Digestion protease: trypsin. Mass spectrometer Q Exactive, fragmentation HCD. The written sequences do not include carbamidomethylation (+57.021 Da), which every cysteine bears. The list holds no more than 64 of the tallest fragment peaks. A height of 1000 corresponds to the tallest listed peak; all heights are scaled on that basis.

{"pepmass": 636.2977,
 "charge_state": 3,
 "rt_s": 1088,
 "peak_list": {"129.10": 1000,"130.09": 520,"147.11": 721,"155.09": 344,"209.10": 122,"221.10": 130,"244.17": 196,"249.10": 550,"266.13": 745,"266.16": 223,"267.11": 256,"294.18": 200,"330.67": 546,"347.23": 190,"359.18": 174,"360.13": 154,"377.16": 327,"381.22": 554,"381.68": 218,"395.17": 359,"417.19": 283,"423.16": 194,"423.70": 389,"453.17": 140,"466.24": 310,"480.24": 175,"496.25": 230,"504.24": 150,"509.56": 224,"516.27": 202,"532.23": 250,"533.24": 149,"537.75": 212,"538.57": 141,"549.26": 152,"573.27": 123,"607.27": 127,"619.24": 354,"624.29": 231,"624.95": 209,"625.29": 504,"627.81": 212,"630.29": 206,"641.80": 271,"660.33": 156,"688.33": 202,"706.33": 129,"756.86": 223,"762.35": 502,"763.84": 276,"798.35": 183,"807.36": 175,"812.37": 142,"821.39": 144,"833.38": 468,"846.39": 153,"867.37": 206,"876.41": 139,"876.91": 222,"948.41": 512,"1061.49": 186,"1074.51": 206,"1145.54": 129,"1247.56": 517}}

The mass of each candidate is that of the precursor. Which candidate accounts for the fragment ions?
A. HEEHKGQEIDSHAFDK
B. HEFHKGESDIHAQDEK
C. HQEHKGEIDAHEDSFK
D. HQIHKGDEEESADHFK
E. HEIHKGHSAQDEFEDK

C; HQEHKGEIDAHEDSFK.

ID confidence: very strong, 99%
Ion assignments: 129.10 = y1-H2O | 130.09 = y1-NH3 | 147.11 = y1 | 209.10 = int. AH | 249.10 = b2-NH3 | 266.13 = b2 | 266.16 = int. HK | 267.11 = int. EH | 294.18 = y2 | 330.67 = b5(2+) | 359.18 = b6(2+) | 377.16 = b3-H2O | 381.22 = y3 | 381.68 = y6(2+) | 395.17 = b3 | 417.19 = y7(2+) | 423.70 = b7(2+) | 453.17 = int. DAHE | 480.24 = b8(2+) | 496.25 = y4 | 504.24 = a4 | 532.23 = b4 | 537.75 = b9(2+) | 573.27 = b10(2+) | 607.27 = y5-H2O | 624.29 = y11(2+) | 625.29 = y5 | 630.29 = precursor-H2O(3+) | 641.80 = b11(2+) | 660.33 = b5 | 688.33 = y12(2+) | 706.33 = b12(2+) | 756.86 = y13(2+) | 762.35 = y6 | 763.84 = b13(2+) | 798.35 = b14-H2O(2+) | 807.36 = b14(2+) | 812.37 = y14-H2O(2+) | 821.39 = y14(2+) | 833.38 = y7 | 846.39 = b7 | 876.41 = y15-H2O(2+) | 876.91 = y15-NH3(2+) | 948.41 = y8 | 1061.49 = y9 | 1074.51 = b9 | 1145.54 = b10 | 1247.56 = y11